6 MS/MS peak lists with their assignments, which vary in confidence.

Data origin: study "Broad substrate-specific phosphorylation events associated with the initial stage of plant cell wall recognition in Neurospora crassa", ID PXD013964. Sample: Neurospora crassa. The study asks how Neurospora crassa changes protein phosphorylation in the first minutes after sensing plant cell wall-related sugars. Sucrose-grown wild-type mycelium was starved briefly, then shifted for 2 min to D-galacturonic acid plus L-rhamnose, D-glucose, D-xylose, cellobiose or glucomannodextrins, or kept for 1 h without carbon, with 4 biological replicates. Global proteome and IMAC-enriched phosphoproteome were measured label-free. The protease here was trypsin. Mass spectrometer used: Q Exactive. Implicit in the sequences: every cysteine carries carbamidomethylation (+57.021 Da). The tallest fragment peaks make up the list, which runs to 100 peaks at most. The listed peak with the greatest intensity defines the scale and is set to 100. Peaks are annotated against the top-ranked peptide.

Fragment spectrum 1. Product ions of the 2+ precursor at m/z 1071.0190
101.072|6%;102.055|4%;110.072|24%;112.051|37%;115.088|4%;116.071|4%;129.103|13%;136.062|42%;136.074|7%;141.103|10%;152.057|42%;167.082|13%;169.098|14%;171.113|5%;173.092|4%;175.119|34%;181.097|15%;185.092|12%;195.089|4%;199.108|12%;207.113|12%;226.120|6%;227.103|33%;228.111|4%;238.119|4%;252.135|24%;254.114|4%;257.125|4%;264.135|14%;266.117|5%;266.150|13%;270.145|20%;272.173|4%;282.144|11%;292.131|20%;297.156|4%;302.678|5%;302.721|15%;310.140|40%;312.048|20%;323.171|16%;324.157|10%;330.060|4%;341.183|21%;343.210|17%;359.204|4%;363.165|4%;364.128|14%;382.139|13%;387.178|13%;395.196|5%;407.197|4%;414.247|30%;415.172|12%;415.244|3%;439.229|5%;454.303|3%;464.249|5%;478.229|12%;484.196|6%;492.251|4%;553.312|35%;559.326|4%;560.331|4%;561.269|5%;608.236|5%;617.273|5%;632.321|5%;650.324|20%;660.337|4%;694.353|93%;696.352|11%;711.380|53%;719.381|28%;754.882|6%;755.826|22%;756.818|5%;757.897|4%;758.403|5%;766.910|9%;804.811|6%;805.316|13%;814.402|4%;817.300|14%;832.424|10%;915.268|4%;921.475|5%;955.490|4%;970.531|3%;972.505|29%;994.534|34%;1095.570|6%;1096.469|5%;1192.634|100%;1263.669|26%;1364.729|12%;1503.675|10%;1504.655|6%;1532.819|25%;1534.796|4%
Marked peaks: 175.119 [y1 +R], 343.210 [y3 +PA], 414.247 [y4 +A], 711.380 [y7 +PAE], 994.534 [y10 +PSV], 1095.570 [y11 +T], 1192.634 [y12 +P], 1263.669 [y13 +A], 1364.729 [y14 +T], 1532.819 [y16 +PA], 766.910 [y16^2+], 382.139 [b3 +VTT(ph)], 608.236 [b5 +PE], 694.353 [y7-NH3], 757.897 [y16-H2O^2+], 758.403 [y16-NH3^2+], 921.475 [y19-H3PO4^2+], 364.128 [b3-H2O], 252.135 [int(PAT-H2O)], 270.145 [int(PAT)], 324.157 [int(PEP)], 341.183 [int(PATA)], 395.196 [int(PEPA)], 102.055 [imm E]
Assignment: VTT(ph)PEPATAPTPSVPAEAPAR isolated at M+1
Assignment confidence: very likely
Lower-ranked matches: VT(ph)TPEPATAPTPSVPAEAPAR isolated at M+1 (long shot)
Localization is not certain.
Mods: phosphorylation on T3

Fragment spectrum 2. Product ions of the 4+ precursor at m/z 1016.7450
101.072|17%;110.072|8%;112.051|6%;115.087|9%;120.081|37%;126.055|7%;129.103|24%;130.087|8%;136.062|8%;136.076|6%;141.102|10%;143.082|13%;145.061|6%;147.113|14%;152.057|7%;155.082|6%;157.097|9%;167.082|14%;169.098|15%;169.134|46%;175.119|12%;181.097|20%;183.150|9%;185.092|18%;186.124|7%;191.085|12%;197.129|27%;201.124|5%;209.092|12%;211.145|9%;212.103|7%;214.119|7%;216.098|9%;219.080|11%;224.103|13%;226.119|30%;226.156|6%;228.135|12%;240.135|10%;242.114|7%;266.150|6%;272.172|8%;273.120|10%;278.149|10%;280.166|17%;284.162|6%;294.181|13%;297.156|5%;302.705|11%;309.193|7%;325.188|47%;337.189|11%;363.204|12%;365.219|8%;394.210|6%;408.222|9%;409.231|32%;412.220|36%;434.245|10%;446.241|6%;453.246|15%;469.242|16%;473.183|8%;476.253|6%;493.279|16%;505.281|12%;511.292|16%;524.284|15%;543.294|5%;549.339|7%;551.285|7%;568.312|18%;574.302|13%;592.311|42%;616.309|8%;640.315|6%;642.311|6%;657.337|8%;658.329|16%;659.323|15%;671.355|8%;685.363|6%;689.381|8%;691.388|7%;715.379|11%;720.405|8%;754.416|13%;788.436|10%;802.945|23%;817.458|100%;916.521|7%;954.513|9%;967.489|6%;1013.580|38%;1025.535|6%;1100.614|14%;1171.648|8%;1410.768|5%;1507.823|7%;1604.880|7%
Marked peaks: 147.113 [y1 +K], 294.181 [y2 +F], 365.219 [y3 +A], 493.279 [y4 +Q], 720.405 [y6 +QV], 817.458 [y7 +P], 409.231 [y7^2+], 916.521 [y8 +V], 1013.580 [y9 +P], 1100.614 [y10 +S], 1171.648 [y11 +A], 1410.768 [y14 +PAA], 1507.823 [y15 +P], 754.416 [y15^2+], 1604.880 [y16 +P], 802.945 [y16^2+], 219.080 [b2 +SM], 129.103 [y1-H2O], 130.087 [y1-NH3], 476.253 [y4-NH3], 473.183 [b5-H3PO4], 191.085 [a2], 214.119 [int(AAA)], 224.103 [int(GPS-H2O)], 240.135 [int(PAA)], 242.114 [int(GPS)], 266.150 [int(PPA)], 273.120 [int(GQS)], 284.162 [int(SPV)], 325.188 [int(PVQ)], 337.189 [int(PPAA)], 363.204 [int(PPPA)], 408.222 [int(PPAAA)], 412.220 [int(PSLN)], 446.241 [int(VQAF)], 453.246 [int(PQVQ)], 505.281 [int(PPPAAA)], 511.292 [int(PSLNV)], 524.284 [int(PQVQA)], 671.355 [int(PQVQAF)], 101.072 [imm Q], 120.081 [imm F]
Assignment: SMS(ph)GQSFDDVFGPSLNVPVQSPTPPPAAASPVPQVQAFK isolated at M+2
Assignment confidence: long shot
Lower-ranked matches: SMSGQSFDDVFGPSLNVPVQS(ph)PTPPPAAASPVPQVQAFK isolated at M+2 (long shot); SMSGQS(ph)FDDVFGPSLNVPVQSPTPPPAAASPVPQVQAFK isolated at M+2 (long shot); SMSGQSFDDVFGPS(ph)LNVPVQSPTPPPAAASPVPQVQAFK isolated at M+2 (long shot)
Localization is not certain.

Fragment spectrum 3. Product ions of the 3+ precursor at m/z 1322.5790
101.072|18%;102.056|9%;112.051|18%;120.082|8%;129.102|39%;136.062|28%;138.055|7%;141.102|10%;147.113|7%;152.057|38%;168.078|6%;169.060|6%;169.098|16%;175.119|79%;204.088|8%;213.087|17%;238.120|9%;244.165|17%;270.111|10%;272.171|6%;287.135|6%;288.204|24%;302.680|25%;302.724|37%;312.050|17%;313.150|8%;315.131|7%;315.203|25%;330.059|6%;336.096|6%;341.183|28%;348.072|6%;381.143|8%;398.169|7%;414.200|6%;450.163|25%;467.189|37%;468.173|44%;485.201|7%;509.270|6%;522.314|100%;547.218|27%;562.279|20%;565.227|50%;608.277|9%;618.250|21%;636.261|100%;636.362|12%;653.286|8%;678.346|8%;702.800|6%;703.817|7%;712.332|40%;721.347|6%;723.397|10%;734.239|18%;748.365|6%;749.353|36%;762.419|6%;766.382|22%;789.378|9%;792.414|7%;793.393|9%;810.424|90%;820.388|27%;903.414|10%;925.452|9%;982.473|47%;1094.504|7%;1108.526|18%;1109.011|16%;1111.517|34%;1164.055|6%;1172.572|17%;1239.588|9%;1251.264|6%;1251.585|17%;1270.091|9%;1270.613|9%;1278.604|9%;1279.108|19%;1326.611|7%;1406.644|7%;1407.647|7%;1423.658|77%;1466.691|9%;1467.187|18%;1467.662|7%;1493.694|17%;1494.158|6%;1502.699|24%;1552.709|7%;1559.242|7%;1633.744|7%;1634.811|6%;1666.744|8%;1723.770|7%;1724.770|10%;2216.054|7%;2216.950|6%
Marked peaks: 175.119 [y1 +R], 288.204 [y2 +I], 522.314 [y4 +PH], 636.362 [y5 +N], 723.397 [y6 +S], 810.424 [y7 +S], 925.452 [y8 +D], 982.473 [y9 +G], 1111.517 [y10 +E], 1239.588 [y11 +Q], 1326.611 [y12 +S], 1423.658 [y13 +P], 712.332 [y13^2+], 1552.709 [y14 +E], 1666.744 [y15 +N], 1723.770 [y16 +G], 2216.950 [y21], 287.135 [b3 +QGT], 792.414 [y7-H2O], 793.393 [y7-NH3], 1094.504 [y10-NH3], 1406.644 [y13-NH3], 703.817 [y13-NH3^2+], 2216.054 [y22-H3PO4], 1108.526 [y22-H3PO4^2+], 1172.572 [y23-H3PO4^2+], 1278.604 [y25-H3PO4^2+], 1466.691 [y29-H3PO4^2+], 168.078 [b2-H2O], 169.060 [b2-NH3], 270.111 [b3-NH3], 398.169 [b4-H2O], 485.201 [b5-H3PO4], 653.286 [b7-H3PO4], 734.239 [b7-NH3], 766.382 [b8-H3PO4], 101.072 [a1], 141.102 [int(PA-CO)], 169.098 [int(PA)], 213.087 [int(PD)], 313.150 [int(PSQ)], 315.131 [int(QEG)], 336.096 [int(S(ph)PA)], 341.183 [int(PDK)], 509.270 [int(PDKPA)], 102.056 [imm E], 1279.108 [y25-H3PO4^2+ M+1], 1407.647 [y13-NH3 M+1], 1467.187 [y29-H3PO4^2+ M+1], 1724.770 [y16 M+1]
Assignment: QGTES(ph)PALATSSTPDKPAS(ph)LAAGNEPSQEGDSSNPHIR isolated at M+1
Assignment confidence: near certain
Mods: phosphorylation on S5 and phosphorylation on S19

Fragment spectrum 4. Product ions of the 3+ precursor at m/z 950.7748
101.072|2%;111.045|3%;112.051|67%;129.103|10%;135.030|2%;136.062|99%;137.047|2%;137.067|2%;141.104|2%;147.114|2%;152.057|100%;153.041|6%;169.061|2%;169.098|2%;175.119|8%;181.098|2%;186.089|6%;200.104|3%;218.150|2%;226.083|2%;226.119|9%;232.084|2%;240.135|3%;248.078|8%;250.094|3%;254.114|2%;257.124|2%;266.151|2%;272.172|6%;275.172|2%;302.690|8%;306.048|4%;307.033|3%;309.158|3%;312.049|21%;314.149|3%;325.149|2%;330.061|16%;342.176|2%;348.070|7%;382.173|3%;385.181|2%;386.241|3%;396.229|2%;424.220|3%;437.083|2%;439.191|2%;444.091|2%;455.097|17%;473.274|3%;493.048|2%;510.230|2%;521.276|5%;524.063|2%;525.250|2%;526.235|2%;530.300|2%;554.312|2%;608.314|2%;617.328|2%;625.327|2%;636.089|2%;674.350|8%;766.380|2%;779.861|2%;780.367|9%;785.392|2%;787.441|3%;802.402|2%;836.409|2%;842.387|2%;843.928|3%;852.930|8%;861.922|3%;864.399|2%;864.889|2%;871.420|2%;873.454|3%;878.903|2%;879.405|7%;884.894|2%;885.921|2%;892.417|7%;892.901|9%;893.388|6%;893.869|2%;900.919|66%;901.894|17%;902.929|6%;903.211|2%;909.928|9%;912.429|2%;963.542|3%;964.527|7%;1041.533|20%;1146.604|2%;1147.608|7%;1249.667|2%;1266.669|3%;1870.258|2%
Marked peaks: 147.114 [y1 +K], 218.150 [y2 +A], 275.172 [y3 +G], 473.274 [y5 +PT], 530.300 [y6 +G], 617.328 [y7 +S], 674.350 [y8 +G], 802.402 [y9 +Q], 873.454 [y10 +A], 1041.533 [y12 +PA], 521.276 [y12^2+], 1266.669 [y14 +PQ], 186.089 [b2 +GQ], 314.149 [b3 +Q], 385.181 [b4 +A], 871.420 [b10], 129.103 [y1-H2O], 785.392 [y9-NH3], 861.922 [y20-H3PO4^2+], 901.894 [y20-H2O^2+], 169.061 [b2-NH3], 439.191 [b5-NH3], 510.230 [b6-NH3], 608.314 [b7-H2O], 766.380 [b9-H2O], 101.072 [imm Q]
Assignment: GQQAAAVSASASASGSAT(ph)PQPAAQGSGPTGAK isolated at M+1
Assignment confidence: likely
Lower-ranked matches: GQQAAAVSASASAS(ph)GSATPQPAAQGSGPTGAK isolated at M+1 (long shot)
Localization is not certain.

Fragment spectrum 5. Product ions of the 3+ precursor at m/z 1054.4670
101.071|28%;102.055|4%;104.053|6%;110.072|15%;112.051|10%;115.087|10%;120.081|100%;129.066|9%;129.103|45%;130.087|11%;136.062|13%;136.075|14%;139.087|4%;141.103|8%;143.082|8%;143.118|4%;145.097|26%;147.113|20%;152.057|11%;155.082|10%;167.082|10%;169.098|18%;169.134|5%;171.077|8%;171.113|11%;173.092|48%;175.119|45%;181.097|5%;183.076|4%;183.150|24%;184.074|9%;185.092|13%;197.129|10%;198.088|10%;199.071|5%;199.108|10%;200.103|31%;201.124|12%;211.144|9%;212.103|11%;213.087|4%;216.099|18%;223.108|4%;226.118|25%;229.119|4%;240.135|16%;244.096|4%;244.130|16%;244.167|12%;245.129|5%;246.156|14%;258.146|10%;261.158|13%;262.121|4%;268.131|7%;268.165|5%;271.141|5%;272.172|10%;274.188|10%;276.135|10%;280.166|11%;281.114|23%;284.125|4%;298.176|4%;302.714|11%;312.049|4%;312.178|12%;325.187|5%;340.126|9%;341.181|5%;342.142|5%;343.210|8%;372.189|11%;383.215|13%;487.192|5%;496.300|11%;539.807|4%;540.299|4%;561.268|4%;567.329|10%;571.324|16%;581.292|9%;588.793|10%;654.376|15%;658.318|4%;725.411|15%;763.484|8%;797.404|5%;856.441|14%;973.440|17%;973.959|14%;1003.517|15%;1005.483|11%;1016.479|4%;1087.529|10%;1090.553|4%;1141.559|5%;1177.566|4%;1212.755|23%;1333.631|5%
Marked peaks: 175.119 [y1 +R], 312.178 [y2 +H], 383.215 [y3 +A], 496.300 [y4 +L], 567.329 [y5 +A], 654.376 [y6 +S], 725.411 [y7 +A], 856.441 [y8 +M], 1003.517 [y9 +F], 1090.553 [y10 +S], 1177.566 [y11 +S], 173.092 [b2 +TA], 244.130 [b3 +A], 372.189 [b4 +Q], 1333.631 [y13-H2O], 155.082 [b2-H2O], 226.118 [b3-H2O], 145.097 [a2], 271.141 [int(AAQ)], 280.166 [int(PIS-H2O)], 298.176 [int(PIS)], 561.268 [int(PSTFQ)], 101.071 [imm Q], 104.053 [imm M], 110.072 [imm H], 120.081 [imm F]
Assignment: TAAQFSVS(ph)PSTFQS(ph)PISSSSFMASALAHR isolated at M+1
Assignment confidence: long shot
Lower-ranked matches: TAAQFSVS(ph)PSTFQSPIS(ph)SSSFMASALAHR isolated at M+1 (long shot); TAAQFSVSPSTFQS(ph)PIS(ph)SSSFMASALAHR isolated at M+1 (long shot); TAAQFSVS(ph)PSTFQSPISS(ph)SSFMASALAHR isolated at M+1 (long shot)
Localization is not certain.

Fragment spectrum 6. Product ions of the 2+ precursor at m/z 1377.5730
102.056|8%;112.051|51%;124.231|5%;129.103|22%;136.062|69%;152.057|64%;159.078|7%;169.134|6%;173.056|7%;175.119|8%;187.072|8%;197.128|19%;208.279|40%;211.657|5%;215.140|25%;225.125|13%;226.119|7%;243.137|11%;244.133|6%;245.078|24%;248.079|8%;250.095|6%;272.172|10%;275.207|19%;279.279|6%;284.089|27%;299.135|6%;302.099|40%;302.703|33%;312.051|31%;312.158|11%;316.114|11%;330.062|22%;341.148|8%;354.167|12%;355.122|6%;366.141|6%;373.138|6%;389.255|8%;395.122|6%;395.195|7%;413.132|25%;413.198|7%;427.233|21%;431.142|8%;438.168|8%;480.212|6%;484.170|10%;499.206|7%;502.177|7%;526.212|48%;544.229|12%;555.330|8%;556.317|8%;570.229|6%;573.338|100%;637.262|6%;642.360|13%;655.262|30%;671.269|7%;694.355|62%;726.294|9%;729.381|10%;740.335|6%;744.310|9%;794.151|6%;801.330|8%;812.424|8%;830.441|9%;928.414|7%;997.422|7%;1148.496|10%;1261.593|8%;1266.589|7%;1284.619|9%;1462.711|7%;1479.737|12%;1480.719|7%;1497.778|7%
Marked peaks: 275.207 [y2 +KK], 389.255 [y3 +N], 573.338 [y5 +PS], 740.335 [y6 +S(ph)], 928.414 [y8 +TS], 243.137 [b2 +EL], 544.229 [b5 +EGD], 744.310 [b7 +EA], 801.330 [b8 +G], 129.103 [y1-H2O], 555.330 [y5-H2O], 556.317 [y5-NH3], 642.360 [y6-H3PO4], 729.381 [y7-H3PO4], 830.441 [y8-H3PO4], 225.125 [b2-H2O], 354.167 [b3-H2O], 526.212 [b5-H2O], 655.262 [b6-H2O], 726.294 [b7-H2O], 102.056 [a1], 215.140 [a2], 284.089 [int(EGD-H2O)], 299.135 [int(PSN)], 302.099 [int(EGD)], 312.158 [int(PVD)], 316.114 [int(DEA)], 373.138 [int(GDEA)], 427.233 [int(PSNK)], 431.142 [int(EGDE)]
Assignment: ELEGDEAGTGTPVDTSS(ph)VTSS(ph)PSNKK isolated at M+1
Assignment confidence: long shot
Lower-ranked matches: ELEGDEAGTGTPVDT(ph)SSVTSS(ph)PSNKK isolated at M+1 (long shot); ELEGDEAGTGTPVDTS(ph)SVTSS(ph)PSNKK isolated at M+1 (long shot)
Localization is not certain.